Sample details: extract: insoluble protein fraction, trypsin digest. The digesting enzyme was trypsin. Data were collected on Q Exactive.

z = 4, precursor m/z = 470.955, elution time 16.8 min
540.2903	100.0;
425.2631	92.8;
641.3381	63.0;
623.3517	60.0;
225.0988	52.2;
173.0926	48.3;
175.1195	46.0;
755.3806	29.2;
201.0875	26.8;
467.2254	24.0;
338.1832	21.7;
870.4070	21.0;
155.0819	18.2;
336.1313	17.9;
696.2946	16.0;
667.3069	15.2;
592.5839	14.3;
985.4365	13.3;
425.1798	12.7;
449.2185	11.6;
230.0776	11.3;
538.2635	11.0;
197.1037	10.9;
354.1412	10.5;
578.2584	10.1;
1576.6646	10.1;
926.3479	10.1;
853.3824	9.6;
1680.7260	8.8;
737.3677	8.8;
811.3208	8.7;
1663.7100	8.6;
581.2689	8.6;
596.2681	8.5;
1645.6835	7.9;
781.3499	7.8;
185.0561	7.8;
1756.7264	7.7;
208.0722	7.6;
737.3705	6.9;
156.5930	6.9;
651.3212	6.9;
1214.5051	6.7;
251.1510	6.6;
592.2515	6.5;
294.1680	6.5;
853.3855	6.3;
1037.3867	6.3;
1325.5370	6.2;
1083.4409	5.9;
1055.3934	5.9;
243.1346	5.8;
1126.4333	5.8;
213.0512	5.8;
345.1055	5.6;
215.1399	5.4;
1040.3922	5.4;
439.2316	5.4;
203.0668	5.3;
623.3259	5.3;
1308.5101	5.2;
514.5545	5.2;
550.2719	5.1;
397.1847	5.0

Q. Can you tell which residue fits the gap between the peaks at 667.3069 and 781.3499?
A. The two peaks differ by 114.0430; this matches asparagine (N), residue mass 114.0429.

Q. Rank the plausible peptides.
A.
1. AESHLENDDDNTDIHR, probability 0.99

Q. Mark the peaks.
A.
m/z 175.1195: y1
m/z 156.5930: y2^2
m/z 425.2631: y3
m/z 540.2903: y4
m/z 641.3381: y5
m/z 755.3806: y6
m/z 870.4070: y7
m/z 985.4365: y8
m/z 1214.5051: y10
m/z 1680.7260: y14
m/z 201.0875: b2
m/z 425.1798: b4
m/z 538.2635: b5
m/z 667.3069: b6
m/z 781.3499: b7
m/z 1126.4333: b10
m/z 294.1680: y2-H2O
m/z 623.3259: y5-H2O
m/z 737.3677: y6-H2O
m/z 853.3824: y7-NH3
m/z 1083.4409: y9-NH3
m/z 1325.5370: y11-H2O
m/z 1576.6646: y13-NH3
m/z 1663.7100: y14-NH3
m/z 173.0926: a2
m/z 397.1847: a4
m/z 197.1037: internal SH-CO
m/z 215.1399: internal LE-CO
m/z 225.0988: internal SH
m/z 230.0776: internal ND
m/z 243.1346: internal LE
m/z 251.1510: internal HL
m/z 336.1313: internal ESH-H2O
m/z 338.1832: internal SHL
m/z 345.1055: internal NDD
m/z 354.1412: internal ESH
m/z 467.2254: internal ESHL

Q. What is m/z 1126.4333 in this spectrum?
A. m/z: 1126.4333 | Ion: b10 | Description: the first 10 residues (AESHLENDDD), charge 1+

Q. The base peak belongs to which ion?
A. Peak m/z 540.2903 -> y4: the last 4 residues (DIHR), charge 1+.

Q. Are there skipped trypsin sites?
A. It has none.

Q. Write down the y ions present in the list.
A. y1, y2, y3, y4, y5, y6, y7, y8, y10 and y14.